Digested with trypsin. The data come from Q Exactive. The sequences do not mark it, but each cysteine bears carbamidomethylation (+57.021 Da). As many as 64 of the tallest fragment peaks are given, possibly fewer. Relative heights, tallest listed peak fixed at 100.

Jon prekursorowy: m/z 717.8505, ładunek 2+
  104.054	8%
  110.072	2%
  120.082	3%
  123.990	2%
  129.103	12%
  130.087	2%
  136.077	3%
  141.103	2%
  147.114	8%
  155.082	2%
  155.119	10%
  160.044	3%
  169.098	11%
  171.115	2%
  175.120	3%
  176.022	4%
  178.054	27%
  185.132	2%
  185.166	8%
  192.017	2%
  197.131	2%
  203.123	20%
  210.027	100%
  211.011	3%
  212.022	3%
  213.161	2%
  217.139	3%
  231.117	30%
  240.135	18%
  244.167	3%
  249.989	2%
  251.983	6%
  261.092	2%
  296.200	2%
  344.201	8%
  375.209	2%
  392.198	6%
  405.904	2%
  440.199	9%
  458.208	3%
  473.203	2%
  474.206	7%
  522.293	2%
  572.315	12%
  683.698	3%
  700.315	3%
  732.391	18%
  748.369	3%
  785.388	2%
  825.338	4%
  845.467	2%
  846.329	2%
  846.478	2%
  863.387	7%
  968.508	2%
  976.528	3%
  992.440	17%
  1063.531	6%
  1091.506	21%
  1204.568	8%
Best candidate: VMIVEDNELNMK
ID confidence: 99%
Alternative assignments: none found
Molecular formula: C60H103N15O21S2; Monoisotopic mass: 1433.6894 Da; Share of listed intensity explained: 33%; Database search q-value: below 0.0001; Neutral mass: 1433.686 Da; Residues whose order the peaks leave open: V1-M2, N7-L9, N10-M11
Assigned peaks: 104.054 [imm(M)]; 129.103 [y1-H2O+]; 130.087 [y1-NH3+]; 147.114 [y1+]; 203.123 [a2+]; 231.117 [b2+]; 344.201 [b3+]; 392.198 [y3+]; 572.315 [b5+]; 748.369 [y6+]; 863.387 [y7+]; 992.440 [y8+]; 1091.506 [y9+]